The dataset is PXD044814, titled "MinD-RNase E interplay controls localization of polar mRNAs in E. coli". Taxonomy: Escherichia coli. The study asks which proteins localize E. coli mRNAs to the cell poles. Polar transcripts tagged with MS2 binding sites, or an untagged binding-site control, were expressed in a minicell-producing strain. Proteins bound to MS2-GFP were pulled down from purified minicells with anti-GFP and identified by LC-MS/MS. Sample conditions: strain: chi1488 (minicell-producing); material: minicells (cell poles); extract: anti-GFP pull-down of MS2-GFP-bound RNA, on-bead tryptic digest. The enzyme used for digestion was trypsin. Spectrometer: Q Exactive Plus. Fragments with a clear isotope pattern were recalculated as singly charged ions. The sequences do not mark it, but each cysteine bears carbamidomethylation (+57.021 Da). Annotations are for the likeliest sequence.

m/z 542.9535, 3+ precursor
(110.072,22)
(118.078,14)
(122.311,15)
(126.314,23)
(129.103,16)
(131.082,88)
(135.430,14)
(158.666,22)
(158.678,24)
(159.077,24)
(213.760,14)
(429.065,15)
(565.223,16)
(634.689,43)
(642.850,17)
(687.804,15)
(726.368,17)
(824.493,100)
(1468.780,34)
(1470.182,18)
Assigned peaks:
mz,ion
824.493,y7
1468.780,y13
159.077,b2
129.103,y1-H2O
726.368,y13-NH3²⁺
131.082,a2
Candidate: SANAETQTPQQPVKK
ID confidence: weak, 60%
Alternative assignments: something else, weak, 40%
Measured neutral mass: 1625.839 Da